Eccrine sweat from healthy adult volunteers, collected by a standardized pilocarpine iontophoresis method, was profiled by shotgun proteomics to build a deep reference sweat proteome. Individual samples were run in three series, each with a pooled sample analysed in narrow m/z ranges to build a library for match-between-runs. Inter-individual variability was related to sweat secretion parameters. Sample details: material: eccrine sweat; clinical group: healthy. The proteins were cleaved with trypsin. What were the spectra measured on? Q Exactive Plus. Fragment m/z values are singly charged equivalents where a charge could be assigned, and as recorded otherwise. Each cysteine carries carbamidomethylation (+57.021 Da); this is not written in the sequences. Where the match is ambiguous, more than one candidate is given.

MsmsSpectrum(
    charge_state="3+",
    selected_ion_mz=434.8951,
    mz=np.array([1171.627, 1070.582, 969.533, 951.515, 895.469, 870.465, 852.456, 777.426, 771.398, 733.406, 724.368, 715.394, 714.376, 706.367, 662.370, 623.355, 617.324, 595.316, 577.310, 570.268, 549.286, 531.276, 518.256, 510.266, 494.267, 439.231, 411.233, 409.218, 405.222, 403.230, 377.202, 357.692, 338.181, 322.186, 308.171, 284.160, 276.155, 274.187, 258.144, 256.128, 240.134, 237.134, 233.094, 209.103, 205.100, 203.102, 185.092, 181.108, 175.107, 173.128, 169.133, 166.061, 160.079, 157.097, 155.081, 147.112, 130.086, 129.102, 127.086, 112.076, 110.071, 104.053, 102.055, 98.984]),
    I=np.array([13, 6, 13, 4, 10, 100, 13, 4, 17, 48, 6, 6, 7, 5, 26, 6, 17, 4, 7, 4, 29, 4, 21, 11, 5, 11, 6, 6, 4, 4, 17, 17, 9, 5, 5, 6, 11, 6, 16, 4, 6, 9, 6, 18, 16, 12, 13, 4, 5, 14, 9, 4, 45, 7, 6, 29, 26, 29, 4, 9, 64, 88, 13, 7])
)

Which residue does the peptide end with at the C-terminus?
R = arginine.

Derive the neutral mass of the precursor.
It comes to 1301.663 Da, via (m/z − 1.00728) × 3.

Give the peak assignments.
- y(2) +VR, 274.187
- y(3) +E, 403.230
- y(4) +D, 518.256
- y(5) +V, 617.324
- y(6) +P, 714.376
- y(6)^2+, 357.692
- y(7) +G, 771.398
- y(8) +V, 870.465
- y(7)-18^2+, 377.202
- y(8)-18, 852.456
- y(10)-17^2+, 549.286
- b(3)-18, 284.160
- imm. E, 102.055
- imm. M, 104.053

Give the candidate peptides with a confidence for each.
TSLMVGPVDEVR
Estimated probability: 0.99
Runners-up: none found

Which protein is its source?
Cathepsin D (CTSD, P07339), residues 298 to 309.